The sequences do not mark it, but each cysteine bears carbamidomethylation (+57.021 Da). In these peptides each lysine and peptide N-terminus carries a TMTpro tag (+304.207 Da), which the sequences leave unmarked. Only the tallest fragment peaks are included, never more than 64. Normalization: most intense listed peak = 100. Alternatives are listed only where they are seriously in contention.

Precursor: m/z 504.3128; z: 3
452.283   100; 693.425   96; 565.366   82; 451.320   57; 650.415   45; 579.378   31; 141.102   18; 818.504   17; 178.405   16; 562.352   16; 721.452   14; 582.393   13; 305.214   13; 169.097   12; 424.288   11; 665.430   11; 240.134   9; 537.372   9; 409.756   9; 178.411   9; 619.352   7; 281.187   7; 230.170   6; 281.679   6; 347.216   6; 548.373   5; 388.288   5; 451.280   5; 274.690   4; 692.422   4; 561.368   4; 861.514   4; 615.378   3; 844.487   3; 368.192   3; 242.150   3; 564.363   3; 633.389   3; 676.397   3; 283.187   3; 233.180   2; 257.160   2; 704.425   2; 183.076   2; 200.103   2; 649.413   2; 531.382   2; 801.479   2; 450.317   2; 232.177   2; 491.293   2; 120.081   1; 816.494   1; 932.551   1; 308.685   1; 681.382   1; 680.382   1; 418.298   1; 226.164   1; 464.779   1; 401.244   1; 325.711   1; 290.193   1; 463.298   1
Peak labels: {"451.320": "y1 +K", "226.164": "y1^2+", "579.378": "y2 +Q", "290.193": "y2^2+", "650.415": "y3 +A", "325.711": "y3^2+", "721.452": "y4 +A", "818.504": "y5 +P", "409.756": "y5^2+", "452.283": "b1 +F", "565.366": "b2 +I", "693.425": "b3 +Q", "861.514": "b5 +PA", "932.551": "b6 +A", "561.368": "y2-H2O", "562.352": "y2-NH3", "281.679": "y2-NH3^2+", "633.389": "y3-NH3", "704.425": "y4-NH3", "801.479": "y5-NH3", "401.244": "y5-NH3^2+", "676.397": "b3-NH3", "844.487": "b5-NH3", "424.288": "a1", "537.372": "a2", "665.430": "a3", "141.102": "internal-PA-CO", "169.097": "internal-PA", "200.103": "internal-AQ", "240.134": "internal-PAA", "242.150": "internal-IQ", "368.192": "internal-QPAA", "120.081": "Imm-F", "305.214": "intact tag"}
Hits: {"FIQPAAQK": "confident, 99%"}
PTMs: only the fixed ones
Explained intensity: 83%
Protein's organism: Homo sapiens
Neutral mass: 1509.917 Da
Termini: one end was not made by the enzyme
Order not fixed by the main ion series: none

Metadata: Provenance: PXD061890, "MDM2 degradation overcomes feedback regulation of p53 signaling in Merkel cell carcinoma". Organism of origin: Homo sapiens. Proteolysis was carried out with trypsin. Fragment spectra were generated by HCD and measured on Orbitrap Fusion Lumos.